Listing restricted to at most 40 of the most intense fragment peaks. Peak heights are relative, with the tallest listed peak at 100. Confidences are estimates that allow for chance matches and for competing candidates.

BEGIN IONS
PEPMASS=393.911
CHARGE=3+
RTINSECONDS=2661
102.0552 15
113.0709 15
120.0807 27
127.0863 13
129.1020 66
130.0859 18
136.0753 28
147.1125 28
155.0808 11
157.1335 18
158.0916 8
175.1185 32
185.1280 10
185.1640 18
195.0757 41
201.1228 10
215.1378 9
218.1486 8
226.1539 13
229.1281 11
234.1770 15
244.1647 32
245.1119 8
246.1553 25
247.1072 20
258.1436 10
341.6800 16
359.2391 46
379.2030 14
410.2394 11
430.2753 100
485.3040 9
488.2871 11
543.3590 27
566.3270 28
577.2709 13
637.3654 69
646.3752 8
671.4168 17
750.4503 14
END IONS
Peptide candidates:
1. KPSPVGALAIAR | 99%
Share of listed intensity explained: 48%; Backbone bonds with an ion: 9 of 11; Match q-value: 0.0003; Source protein: HAD family hydrolase (GXM18_06550, A0ABX6J8N1); Position in protein: 144-155; Order taken from the database: K1-P2, S3-P4
Labelled peaks: 157.1335 int(AL-CO); 158.0916 y_1-NH3; 175.1185 y_1; 185.1280 int(AL); 226.1539 b_2; 229.1281 y_2-NH3; 246.1553 y_2; 359.2391 y_3; 410.2394 b_4; 430.2753 y_4; 543.3590 y_5; 566.3270 b_6; 637.3654 b_7; 671.4168 y_7; 750.4503 b_8

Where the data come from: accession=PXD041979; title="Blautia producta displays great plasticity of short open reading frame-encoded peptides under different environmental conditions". The sample is from Blautia producta ATCC 27340 = DSM 2950. Experimental condition: strain: DSM 2950; genome: CP039126; material: cells; time: exponential phase; medium: YCFA; extract: low-molecular-weight fraction, basic depletion (ACN/TEAB). Enzyme: trypsin. Frag. method: HCD.